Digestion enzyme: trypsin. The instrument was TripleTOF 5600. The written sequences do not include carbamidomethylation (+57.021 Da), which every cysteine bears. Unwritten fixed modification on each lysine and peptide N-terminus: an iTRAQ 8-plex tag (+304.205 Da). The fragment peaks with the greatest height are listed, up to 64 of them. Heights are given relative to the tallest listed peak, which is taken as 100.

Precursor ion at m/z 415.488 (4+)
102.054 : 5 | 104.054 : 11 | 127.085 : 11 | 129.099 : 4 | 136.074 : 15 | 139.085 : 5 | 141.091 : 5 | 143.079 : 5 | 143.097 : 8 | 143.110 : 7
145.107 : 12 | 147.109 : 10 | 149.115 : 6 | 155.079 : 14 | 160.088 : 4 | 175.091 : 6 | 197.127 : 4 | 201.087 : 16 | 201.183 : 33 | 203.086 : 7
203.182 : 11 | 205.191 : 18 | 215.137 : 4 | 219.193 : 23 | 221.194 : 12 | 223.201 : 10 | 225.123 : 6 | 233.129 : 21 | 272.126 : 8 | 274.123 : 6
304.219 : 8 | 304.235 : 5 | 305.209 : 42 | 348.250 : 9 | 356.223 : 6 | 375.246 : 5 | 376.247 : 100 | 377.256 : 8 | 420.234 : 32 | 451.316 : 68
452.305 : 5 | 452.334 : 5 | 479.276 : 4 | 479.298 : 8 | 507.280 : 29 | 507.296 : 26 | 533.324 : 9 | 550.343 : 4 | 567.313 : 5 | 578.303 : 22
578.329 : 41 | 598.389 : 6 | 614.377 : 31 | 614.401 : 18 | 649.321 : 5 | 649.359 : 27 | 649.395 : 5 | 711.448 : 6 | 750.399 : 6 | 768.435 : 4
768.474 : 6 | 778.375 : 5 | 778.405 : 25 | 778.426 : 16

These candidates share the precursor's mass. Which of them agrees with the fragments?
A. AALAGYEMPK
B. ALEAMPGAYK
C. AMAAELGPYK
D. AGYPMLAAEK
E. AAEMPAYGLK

Choose C, AMAAELGPYK. Matched b and y ion counts: 2 for A, 3 for B, 9 for C, 2 for D and 2 for E.

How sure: 0.99
Fragment ions: y_1 = 451.316; y_2 = 614.377; y_3 = 711.448; y_3(2+) = 356.223; b_1 = 376.247; b_2 = 507.296; b_3 = 578.329; b_4 = 649.359; b_5 = 778.405; a_1 = 348.250; a_2 = 479.298; a_3 = 550.343; internal MA-28 = 175.091; internal AE = 201.087; internal MA = 203.086; internal AAE = 272.126; internal MAA = 274.123; immonium E = 102.054; immonium M = 104.054; immonium Y = 136.074